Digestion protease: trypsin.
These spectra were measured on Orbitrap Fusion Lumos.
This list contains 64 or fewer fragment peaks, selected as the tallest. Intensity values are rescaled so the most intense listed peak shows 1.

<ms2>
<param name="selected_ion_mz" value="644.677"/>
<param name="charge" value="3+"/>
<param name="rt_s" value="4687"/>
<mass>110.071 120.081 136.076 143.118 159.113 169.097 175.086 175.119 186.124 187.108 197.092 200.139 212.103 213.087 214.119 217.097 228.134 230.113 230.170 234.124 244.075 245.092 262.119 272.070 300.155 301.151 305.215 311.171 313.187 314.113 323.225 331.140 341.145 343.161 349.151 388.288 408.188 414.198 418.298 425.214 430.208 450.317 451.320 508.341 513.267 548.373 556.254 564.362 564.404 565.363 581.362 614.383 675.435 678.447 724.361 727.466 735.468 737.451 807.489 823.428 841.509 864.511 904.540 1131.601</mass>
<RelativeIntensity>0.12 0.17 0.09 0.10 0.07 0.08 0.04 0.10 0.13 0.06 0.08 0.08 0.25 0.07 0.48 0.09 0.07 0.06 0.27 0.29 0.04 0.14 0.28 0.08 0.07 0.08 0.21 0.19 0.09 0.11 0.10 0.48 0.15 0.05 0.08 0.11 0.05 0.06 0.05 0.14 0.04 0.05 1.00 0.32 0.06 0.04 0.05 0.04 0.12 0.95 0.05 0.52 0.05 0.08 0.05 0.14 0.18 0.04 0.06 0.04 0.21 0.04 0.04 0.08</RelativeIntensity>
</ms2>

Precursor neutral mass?
The expression (m/z − 1.00728) × 3 evaluates to 1931.009 Da.

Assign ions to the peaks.
451.320 y1
508.341 y2
565.363 y3
678.447 y4
735.468 y5
864.511 y6
214.119 b2
313.187 b3
513.267 b5
724.361 b7
823.428 b8
197.092 b2-NH3
186.124 a2
228.134 int GLG
300.155 int VEA
311.171 int PNV
343.161 int NVE
414.198 int NVEA
425.214 int PNVN
556.254 int PNVNM
305.215 cleaved tag

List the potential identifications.
VNVEAPNVNMEGLGGK(+304.21) 0.99

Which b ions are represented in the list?
b2, b3, b5, b7 and b8.

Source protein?
AHNAK nucleoprotein (Ahnak, E9Q616), residues 665 to 680.

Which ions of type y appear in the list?
y1, y2, y3, y4, y5 and y6.